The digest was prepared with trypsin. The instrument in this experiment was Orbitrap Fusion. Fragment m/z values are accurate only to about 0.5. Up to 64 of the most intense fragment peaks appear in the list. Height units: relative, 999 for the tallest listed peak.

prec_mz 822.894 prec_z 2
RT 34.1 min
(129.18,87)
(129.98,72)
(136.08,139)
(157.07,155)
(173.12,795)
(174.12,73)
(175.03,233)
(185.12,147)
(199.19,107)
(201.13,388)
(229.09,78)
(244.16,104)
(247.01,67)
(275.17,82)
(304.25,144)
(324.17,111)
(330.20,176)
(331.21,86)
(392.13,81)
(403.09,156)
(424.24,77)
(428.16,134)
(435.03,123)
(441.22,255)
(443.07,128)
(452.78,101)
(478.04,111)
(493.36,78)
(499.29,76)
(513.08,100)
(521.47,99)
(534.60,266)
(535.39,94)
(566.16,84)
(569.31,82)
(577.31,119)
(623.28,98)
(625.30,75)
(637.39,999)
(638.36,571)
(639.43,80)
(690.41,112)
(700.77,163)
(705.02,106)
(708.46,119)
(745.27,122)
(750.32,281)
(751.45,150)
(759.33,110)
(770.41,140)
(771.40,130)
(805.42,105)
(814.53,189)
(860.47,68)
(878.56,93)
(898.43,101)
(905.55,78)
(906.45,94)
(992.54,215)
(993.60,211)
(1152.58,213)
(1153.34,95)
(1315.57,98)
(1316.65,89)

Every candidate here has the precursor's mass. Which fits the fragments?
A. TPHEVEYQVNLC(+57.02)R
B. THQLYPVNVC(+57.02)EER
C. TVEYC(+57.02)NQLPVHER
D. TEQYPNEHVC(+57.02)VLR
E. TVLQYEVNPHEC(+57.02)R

Candidate C. Matches (b and y ions) = 2 for A, 5 for B, 12 for C, 2 for D and 2 for E.

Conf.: 0.99
Peak identities:
* 637.39 = y5
* 173.12 = a2
* 201.13 = b2
* 750.32 = b6-17 or y6
* 441.22 = y3
* 175.03 = y1
* 992.54 = y8
* 1152.58 = y9
* 330.20 = b3
* 157.07 = y1-18
* 304.25 = y2
* 136.08 = immonium Y
* 1315.57 = y10
* 878.56 = y7
* 1316.65 = y10 iso1
* 493.36 = b4
* 424.24 = y3-17
* 625.30 = a5
* 860.47 = y7-18